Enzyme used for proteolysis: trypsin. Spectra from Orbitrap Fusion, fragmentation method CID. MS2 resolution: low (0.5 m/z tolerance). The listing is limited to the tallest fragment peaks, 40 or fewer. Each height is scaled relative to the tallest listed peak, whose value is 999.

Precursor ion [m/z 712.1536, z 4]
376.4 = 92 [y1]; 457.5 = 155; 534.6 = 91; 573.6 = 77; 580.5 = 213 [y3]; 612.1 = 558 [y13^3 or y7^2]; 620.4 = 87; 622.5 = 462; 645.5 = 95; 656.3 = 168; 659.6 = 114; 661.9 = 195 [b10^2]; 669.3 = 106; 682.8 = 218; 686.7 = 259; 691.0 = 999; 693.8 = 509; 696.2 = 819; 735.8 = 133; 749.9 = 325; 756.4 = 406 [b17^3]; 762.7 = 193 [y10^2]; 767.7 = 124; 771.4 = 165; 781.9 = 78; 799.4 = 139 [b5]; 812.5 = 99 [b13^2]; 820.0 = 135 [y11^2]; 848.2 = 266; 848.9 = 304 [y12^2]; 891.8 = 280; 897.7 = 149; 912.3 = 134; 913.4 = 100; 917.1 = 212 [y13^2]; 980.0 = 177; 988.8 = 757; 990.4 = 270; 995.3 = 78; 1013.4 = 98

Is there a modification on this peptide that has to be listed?
Yes, record a TMT 6/10/11-plex tag on the N-terminus, a TMT 6/10/11-plex tag on K14 and a TMT 6/10/11-plex tag on K20.

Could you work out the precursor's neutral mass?
2844.585 Da, calculated as (m/z − 1.00728) × 4.

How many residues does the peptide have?
Residue count: 20.

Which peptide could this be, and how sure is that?
[TMT6plex]-EEVVLLTHGDSVDK[TMT6plex]VADGFK[TMT6plex]
How sure: secure, 99%

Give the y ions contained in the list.
y1, y3, y10, y11, y12 and y13.

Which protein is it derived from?
GMP synthase [glutamine-hydrolyzing] (GMPS, P49915), residues 146 to 165.

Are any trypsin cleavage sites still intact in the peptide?
Yes, 1; the enzyme did not cut after K14.

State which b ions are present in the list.
b5, b10, b13 and b17.